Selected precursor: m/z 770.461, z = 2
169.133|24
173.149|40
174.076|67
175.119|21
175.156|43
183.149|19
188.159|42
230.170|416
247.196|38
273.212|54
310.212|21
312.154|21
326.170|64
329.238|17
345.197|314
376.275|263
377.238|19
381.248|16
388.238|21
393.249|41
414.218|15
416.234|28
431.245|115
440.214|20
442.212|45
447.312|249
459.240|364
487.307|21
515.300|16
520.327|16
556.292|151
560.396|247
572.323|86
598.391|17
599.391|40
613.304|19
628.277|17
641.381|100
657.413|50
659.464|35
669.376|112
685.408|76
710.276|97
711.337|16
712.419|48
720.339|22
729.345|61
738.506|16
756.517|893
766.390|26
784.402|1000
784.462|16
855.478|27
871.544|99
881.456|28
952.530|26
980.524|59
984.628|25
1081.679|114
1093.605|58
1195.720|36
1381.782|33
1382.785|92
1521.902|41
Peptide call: [+229.1629]-DNPLDPVLAK[+229.1629] [very strong, 99%]
PTMs: a TMT 6/10/11-plex tag on the N-terminus and a TMT 6/10/11-plex tag on K10
Elemental formula: C64[13C]8H120N14[15N]2O20
Calculated mass: 1538.9074 Da
Matched intensity: 79%
Bonds covered: 9 of 9
Protein: Leucine-rich repeat-containing protein 59 (Lrrc59, Q922Q8)
Residues: 117-126
Taxon: Mus musculus
Neutral mass: 1538.907 Da
Order not shown by the fragments: none
Interpreted peaks:
169.133|24 ?
173.149|40 ?
174.076|67 ?
175.119|21 ?
175.156|43 ?
183.149|19 ?
188.159|42 ?
230.170|416 cleaved tag
247.196|38 ?
273.212|54 ?
310.212|21 int PVL
312.154|21 int DPV
326.170|64 int PLD
329.238|17 ?
345.197|314 b1
376.275|263 y1
377.238|19 ?
381.248|16 int PVLA
388.238|21 ?
393.249|41 ?
414.218|15 ?
416.234|28 ?
431.245|115 a2
440.214|20 int NPLD
442.212|45 b2-NH3
447.312|249 y2
459.240|364 b2
487.307|21 ?
515.300|16 ?
520.327|16 ?
556.292|151 b3
560.396|247 y3
572.323|86 ?
598.391|17 ?
599.391|40 ?
613.304|19 ?
628.277|17 ?
641.381|100 a4
657.413|50 ?
659.464|35 y4
669.376|112 b4
685.408|76 ?
710.276|97 ?
711.337|16 ?
712.419|48 ?
720.339|22 ?
729.345|61 ?
738.506|16 ?
756.517|893 y5
766.390|26 b5-H2O
784.402|1000 b5
784.462|16 ?
855.478|27 ?
871.544|99 y6
881.456|28 b6
952.530|26 a7
980.524|59 b7
984.628|25 y7
1081.679|114 y8
1093.605|58 b8
1195.720|36 y9
1381.782|33 ?
1382.785|92 ?
1521.902|41 ?

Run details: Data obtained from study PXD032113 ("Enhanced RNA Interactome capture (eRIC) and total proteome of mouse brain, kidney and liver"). Biological source: Mus musculus. Experimental condition: strain: C57BL/6J; genotype: wild type. The peptides come from proteins digested with trypsin. Measurements were performed with Orbitrap Fusion Lumos as the instrument.